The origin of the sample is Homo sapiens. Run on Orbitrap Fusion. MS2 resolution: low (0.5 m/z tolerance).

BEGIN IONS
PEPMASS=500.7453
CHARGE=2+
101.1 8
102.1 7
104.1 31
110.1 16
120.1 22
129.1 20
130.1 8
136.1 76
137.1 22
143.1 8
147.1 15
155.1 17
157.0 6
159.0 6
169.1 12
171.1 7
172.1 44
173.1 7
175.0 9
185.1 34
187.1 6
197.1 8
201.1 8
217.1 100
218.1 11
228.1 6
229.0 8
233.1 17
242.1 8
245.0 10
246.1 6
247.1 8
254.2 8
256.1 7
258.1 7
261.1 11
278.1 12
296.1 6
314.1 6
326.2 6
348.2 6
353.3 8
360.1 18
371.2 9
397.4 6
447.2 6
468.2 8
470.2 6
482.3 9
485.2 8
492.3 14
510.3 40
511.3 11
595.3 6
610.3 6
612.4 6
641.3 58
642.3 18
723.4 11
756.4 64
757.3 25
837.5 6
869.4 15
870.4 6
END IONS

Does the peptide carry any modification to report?
Affirmative: a heavy SILAC label on R8.

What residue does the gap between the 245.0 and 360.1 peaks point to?
The gap equals 115.1 and corresponds to aspartate (D), which has a residue mass of 115.0.

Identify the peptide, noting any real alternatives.
1. MIDMPVER[Label:13C(6)15N(4)], probability 99%

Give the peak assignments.
217.1 a2
756.4 y6
641.3 y5
510.3 y4
185.1 y1
757.3 y6 iso1
642.3 y5 iso1
360.1 b3
869.4 y7
511.3 y4 iso1
245.0 b2
870.4 y7 iso1
314.1 y2
228.1 b2-NH3
296.1 y2-H2O

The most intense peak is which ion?
m/z 217.1 is a2: the first 2 residues (MI), charge 1+, minus CO.

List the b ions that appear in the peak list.
b2 and b3.